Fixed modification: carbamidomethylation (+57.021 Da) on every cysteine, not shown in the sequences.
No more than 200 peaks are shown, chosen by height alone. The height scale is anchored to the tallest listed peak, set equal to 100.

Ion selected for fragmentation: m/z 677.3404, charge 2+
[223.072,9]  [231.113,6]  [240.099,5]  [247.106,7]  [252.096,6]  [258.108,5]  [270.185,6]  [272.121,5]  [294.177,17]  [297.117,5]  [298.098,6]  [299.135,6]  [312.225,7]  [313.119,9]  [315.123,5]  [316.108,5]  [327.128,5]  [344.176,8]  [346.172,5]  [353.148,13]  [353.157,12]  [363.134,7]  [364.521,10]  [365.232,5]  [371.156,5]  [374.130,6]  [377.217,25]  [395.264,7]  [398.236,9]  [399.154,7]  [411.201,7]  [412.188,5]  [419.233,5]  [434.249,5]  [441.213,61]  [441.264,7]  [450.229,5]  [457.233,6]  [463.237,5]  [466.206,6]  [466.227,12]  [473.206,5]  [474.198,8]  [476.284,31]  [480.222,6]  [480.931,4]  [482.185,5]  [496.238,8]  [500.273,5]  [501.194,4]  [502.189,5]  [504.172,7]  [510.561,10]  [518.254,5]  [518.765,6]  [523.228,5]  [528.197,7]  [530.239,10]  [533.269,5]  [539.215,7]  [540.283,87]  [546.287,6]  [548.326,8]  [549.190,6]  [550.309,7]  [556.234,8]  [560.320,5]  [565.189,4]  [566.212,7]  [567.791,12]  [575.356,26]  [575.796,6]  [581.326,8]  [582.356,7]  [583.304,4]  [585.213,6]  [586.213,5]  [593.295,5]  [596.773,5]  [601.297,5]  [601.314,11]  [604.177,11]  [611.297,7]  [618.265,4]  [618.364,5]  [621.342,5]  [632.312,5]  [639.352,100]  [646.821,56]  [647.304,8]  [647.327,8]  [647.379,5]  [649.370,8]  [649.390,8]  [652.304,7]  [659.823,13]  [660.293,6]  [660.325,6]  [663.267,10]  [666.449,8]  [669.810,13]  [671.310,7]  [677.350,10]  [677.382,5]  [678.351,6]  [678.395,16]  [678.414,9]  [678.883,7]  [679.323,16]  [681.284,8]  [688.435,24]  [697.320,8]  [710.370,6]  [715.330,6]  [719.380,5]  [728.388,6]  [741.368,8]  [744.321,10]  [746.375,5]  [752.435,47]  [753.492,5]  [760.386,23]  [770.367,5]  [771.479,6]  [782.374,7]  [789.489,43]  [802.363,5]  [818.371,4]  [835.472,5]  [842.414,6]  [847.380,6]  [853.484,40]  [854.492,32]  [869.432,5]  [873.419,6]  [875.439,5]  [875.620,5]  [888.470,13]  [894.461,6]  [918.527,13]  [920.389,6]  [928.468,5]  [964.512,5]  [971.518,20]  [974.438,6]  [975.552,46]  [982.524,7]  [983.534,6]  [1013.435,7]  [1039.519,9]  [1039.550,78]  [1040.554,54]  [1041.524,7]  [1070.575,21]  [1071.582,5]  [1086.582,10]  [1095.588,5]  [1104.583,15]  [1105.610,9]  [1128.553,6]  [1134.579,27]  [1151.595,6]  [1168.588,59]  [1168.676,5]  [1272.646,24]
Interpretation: GQEGETIVVM(+15.99)FK (high, 99%)
Chemical formula: C59H96N14O20S
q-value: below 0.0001
Residues whose order the peaks leave open: G1-Q2, F11-K12
Ions assigned: y2 = 294.177, y3 = 441.213, y4 = 540.283, y5 = 639.352, y6 = 752.435, y7 = 853.484, y8 = 982.524, y9 = 1039.550, y10 = 1168.588, b5 = 501.194, b7 = 715.330, y3-CH4SO = 377.217, y4-CH4SO = 476.284, y5-CH4SO = 575.356, y6-CH4SO = 688.435, y7-CH4SO = 789.489, y7-H2O = 835.472, y8-CH4SO = 918.527, y8-H2O = 964.512, y9-CH4SO = 975.552, y10-H2O^2+ = 575.796, b3-H2O = 297.117, b6-NH3 = 585.213, b7-H2O = 697.320, int(IVV) = 312.225, b6-NH3 iso1 = 586.213, y7 iso1 = 854.492, y8 iso1 = 983.534, y9 iso1 = 1040.554

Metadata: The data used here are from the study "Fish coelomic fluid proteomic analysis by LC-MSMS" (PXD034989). enzyme=trypsin. Mass spectrometer: timsTOF Pro.